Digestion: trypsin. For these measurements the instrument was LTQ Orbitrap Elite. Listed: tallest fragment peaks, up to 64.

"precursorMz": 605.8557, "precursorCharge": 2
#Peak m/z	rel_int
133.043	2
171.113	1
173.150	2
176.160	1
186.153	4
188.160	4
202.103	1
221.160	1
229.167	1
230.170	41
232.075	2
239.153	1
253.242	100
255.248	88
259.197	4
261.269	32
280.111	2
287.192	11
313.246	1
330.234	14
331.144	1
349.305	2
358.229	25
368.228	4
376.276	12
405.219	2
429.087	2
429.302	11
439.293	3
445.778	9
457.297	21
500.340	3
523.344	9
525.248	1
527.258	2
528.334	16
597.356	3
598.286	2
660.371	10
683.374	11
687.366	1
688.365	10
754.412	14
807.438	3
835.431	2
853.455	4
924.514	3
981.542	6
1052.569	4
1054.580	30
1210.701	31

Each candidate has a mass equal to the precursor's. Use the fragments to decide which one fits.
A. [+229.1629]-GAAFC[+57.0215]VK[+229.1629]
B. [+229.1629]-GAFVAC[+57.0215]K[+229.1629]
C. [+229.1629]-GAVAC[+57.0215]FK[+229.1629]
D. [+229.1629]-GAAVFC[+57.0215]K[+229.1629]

Best fit: C
The b and y ion matches total 5 for A, 5 for B, 11 for C and 7 for D.

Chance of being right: 99%
Marked peaks:
* 133.043 = immonium C(cam)
* 230.170 = intact tag
* 259.197 = a1
* 287.192 = b1
* 330.234 = a2
* 331.144 = int. VAC[+57.0215]
* 358.229 = b2
* 376.276 = y1
* 429.302 = a3
* 457.297 = b3
* 500.340 = a4
* 523.344 = y2
* 528.334 = b4
* 660.371 = a5
* 683.374 = y3
* 688.365 = b5
* 754.412 = y4
* 807.438 = a6
* 835.431 = b6
* 924.514 = y6
* 1210.701 = parent